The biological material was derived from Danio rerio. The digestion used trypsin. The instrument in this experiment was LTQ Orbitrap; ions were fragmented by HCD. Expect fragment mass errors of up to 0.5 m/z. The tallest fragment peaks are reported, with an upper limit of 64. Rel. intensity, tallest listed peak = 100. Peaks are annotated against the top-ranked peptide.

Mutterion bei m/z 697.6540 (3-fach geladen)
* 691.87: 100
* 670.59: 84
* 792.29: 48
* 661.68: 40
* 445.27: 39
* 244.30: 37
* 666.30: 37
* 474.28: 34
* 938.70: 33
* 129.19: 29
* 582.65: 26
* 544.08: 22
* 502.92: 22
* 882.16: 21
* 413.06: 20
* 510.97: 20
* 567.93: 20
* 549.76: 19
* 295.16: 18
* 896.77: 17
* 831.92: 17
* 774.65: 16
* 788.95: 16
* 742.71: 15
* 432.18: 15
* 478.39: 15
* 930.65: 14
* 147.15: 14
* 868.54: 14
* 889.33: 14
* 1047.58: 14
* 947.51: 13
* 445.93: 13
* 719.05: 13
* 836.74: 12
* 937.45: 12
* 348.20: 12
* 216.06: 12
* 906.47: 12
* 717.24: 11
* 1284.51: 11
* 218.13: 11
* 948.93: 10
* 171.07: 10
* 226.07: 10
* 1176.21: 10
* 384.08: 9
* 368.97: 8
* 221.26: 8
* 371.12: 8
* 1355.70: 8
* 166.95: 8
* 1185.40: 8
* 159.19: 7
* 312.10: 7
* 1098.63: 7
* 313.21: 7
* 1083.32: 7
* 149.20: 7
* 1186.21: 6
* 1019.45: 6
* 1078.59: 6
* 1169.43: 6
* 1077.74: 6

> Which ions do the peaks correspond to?
691.87 = prec-H2O+++ | 792.29 = y7 | 661.68 = y12++ | 445.27 = y8++ | 938.70 = y17++ | 129.19 = y1-H2O | 544.08 = b5 | 831.92 = y15++ | 774.65 = y14++ | 147.15 = y1 | 889.33 = y8 | 1047.58 = y10 | 348.20 = y3 | 216.06 = b2 | 1185.40 = b11-NH3 | 312.10 = b3-H2O | 1186.21 = b11-NH3 M+1

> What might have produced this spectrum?
1) QSNVDKPDC[+57.0215]TGPPM[+15.9949]SLSNK (0.99)